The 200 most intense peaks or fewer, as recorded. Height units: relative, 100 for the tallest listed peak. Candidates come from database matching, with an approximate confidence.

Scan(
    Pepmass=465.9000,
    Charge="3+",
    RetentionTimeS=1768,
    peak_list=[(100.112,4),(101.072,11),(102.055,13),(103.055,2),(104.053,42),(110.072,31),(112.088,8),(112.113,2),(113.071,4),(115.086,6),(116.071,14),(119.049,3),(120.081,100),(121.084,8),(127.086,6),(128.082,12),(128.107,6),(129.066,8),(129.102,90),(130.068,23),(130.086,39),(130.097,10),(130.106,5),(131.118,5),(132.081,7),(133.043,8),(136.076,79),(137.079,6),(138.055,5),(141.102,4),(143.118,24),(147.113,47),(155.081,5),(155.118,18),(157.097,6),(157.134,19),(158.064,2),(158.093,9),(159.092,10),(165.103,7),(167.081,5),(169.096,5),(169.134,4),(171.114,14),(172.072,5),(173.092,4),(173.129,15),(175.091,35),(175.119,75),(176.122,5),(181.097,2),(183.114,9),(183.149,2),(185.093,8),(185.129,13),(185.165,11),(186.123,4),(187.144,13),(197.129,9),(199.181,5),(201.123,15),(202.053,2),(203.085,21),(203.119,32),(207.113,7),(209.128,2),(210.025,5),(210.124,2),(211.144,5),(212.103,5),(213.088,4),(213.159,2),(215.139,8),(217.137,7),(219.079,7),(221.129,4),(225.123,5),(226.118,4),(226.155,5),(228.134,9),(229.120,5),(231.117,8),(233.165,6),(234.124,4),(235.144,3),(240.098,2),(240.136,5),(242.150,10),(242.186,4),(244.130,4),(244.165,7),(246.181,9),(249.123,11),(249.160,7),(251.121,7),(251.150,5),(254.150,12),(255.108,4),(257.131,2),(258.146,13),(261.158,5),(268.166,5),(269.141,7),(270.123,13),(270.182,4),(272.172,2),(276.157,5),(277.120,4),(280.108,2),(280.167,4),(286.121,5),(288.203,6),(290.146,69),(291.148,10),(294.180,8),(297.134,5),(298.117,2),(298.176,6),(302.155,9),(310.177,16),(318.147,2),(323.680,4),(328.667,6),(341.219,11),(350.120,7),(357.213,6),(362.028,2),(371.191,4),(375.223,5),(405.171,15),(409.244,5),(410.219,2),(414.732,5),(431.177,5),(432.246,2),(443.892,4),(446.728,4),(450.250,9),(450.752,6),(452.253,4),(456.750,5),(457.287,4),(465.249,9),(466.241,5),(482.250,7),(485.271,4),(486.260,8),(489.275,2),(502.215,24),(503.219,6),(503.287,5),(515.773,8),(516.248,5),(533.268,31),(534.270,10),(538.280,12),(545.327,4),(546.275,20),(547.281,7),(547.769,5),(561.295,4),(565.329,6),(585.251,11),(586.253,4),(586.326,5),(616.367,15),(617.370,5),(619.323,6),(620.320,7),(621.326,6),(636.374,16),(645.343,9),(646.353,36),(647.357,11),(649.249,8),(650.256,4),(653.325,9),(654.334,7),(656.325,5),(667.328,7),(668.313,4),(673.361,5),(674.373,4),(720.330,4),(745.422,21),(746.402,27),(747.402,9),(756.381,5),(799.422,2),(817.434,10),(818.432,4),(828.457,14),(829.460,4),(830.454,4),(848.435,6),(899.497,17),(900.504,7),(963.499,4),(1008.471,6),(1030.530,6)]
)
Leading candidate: MAVMAM(+15.99)VIKDDR (0.85); else MAVM(+15.99)AMVIKDDR (0.10)
PTMs: oxidation on M6
Error: +4.4 ppm
Protein match: 5'-deoxynucleotidase HDDC2 (HDDC2, Q7Z4H3)
Position in protein: 53-64
Taxon: Homo sapiens
Neutral mass: 1394.678 Da
Order taken from the database: M1-A2
Peak labels (top candidate): 175.119 y1; 290.146 y2; 104.053 immonium M; 646.353 y5; 175.091 a2; 533.268 y4; 745.422 y6; 203.085 b2; 899.497 y8-CH4SO; 405.171 y3; 828.457 y7-CH4SO; 647.357 y5 13C; 534.270 y4 13C; 291.148 y2 13C; 158.093 y1-NH3; 450.250 y8-CH4SO++; 302.155 b3; 515.773 y9-CH4SO++; 112.088 immonium R-NH3; 482.250 y8++; 900.504 y8-CH4SO 13C; 350.120 int. MAM(+15.99); 1030.530 y9-CH4SO; 357.213 int. IKD; 450.752 y8-CH4SO++ 13C; 414.732 y7-CH4SO++; 176.122 y1 13C; 547.769 y9++; 446.728 y7++; 323.680 y5++; 963.499 y8; 829.460 y7-CH4SO 13C; 799.422 b8-CH4SO; 318.147 int. AM(+15.99)V

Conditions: The sample analysed here came from Homo sapiens. The sample: material: ejaculated spermatozoa. The peptides come from proteins digested with trypsin. Ions fragmented via HCD.